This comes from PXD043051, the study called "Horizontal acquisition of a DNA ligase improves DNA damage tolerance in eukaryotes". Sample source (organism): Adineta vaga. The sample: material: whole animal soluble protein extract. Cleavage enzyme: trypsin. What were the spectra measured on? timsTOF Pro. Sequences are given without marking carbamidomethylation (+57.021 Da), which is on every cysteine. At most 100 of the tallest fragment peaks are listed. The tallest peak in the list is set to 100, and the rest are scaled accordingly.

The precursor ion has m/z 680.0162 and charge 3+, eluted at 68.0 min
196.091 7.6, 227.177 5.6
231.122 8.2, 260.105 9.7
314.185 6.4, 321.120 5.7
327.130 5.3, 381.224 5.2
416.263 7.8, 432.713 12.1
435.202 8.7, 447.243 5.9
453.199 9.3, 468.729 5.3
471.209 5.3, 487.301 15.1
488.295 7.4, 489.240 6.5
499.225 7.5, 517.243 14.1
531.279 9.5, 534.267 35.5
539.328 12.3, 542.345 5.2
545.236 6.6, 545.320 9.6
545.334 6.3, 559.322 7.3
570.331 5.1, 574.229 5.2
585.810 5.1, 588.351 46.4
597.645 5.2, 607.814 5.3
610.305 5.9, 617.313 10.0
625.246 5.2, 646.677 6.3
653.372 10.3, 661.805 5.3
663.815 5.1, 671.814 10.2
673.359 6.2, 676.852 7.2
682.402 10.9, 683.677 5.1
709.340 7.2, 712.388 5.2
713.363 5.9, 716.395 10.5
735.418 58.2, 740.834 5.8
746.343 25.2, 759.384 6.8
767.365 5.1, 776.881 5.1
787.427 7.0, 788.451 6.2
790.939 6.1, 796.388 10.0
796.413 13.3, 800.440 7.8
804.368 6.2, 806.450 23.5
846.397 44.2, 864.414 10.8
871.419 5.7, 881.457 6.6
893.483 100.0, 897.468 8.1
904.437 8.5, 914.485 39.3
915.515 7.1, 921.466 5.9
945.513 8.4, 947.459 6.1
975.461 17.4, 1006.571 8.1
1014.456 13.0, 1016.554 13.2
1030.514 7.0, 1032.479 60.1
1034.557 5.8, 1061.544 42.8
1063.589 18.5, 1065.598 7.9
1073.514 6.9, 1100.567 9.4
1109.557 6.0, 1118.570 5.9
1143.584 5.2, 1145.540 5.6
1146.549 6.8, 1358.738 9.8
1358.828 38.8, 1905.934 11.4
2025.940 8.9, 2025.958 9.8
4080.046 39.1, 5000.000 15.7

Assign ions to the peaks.
416.263: y3; 435.202: b3; 447.243: y8^2+; 487.301: y4; 517.243: b4-NH3; 534.267: b4; 570.331: y5-H2O; 588.351: y5; 735.418: y6; 746.343: b6; 767.365: b14-H2O^2+; 788.451: y7-H2O; 806.450: y7; 893.483: y8; 947.459: a8; 975.461: b8; 1006.571: y9; 1014.456: b9-H2O; 1032.479: b9; 1063.589: y10; 1145.540: b10; 1146.549: b10 isotope

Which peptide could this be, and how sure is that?
DYRVPDTQGISAFTALQR
Certainty: 99%

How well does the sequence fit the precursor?
Calc. m/z 680.0166, error -0.6 ppm.

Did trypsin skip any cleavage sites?
Yes: after R3 (1 in all).

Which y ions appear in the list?
y3, y4, y5, y6, y7, y8, y9 and y10.